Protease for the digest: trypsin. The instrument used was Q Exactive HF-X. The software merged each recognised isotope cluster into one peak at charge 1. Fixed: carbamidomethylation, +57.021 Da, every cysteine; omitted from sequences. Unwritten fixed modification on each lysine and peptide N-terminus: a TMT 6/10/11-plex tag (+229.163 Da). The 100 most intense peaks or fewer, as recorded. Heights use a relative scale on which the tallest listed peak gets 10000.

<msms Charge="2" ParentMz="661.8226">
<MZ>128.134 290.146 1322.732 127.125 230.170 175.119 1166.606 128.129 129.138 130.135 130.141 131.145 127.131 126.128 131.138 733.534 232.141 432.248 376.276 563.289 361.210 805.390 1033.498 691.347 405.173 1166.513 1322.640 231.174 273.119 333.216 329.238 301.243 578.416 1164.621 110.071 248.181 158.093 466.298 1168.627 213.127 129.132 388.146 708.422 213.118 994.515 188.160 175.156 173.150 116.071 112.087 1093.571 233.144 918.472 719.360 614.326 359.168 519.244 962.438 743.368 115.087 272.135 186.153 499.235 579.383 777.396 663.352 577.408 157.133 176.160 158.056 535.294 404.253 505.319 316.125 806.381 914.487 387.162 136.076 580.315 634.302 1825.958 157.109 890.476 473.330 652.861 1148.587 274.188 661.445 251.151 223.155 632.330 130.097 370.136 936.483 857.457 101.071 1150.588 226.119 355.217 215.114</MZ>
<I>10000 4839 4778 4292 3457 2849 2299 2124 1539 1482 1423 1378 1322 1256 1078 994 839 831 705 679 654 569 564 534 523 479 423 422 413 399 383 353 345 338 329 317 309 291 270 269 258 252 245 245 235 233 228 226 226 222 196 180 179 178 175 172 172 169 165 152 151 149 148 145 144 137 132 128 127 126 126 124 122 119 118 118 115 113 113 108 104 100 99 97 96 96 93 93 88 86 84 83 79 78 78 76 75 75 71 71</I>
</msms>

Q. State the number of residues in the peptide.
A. Its length is 9 residues.

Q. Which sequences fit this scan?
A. MAMQNLN[+0.9840]DR (prob. 0.99)

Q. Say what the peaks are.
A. 175.119 = y(1); 290.146 = y(2); 405.173 = y(3); 962.438 = y(8); 361.210 = b(1); 432.248 = b(2); 563.289 = b(3); 691.347 = b(4); 805.390 = b(5); 918.472 = b(6); 1033.498 = b(7); 157.109 = y(1)-H2O; 158.093 = y(1)-NH3; 272.135 = y(2)-H2O; 273.119 = y(2)-NH3; 387.162 = y(3)-H2O; 388.146 = y(3)-NH3; 333.216 = a(1); 404.253 = a(2); 535.294 = a(3); 663.352 = a(4); 777.396 = a(5); 890.476 = a(6); 1322.640 = prec; 101.071 = imm(Q); 112.087 = imm(R-NH3); 230.170 = intact tag; 126.128 = tag reporter; 127.125 = tag reporter; 127.131 = tag reporter; 128.129 = tag reporter; 128.134 = tag reporter; 129.132 = tag reporter; 129.138 = tag reporter; 130.135 = tag reporter; 130.141 = tag reporter; 131.138 = tag reporter; 131.145 = tag reporter; 231.174 = intact tag isotope

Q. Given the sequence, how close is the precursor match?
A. The theoretical m/z is 661.8233, which gives an error of -1.1 ppm.

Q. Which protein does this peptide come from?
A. Keratin, type I cytoskeletal 20 (KRT20, P35900), residues 72 to 80.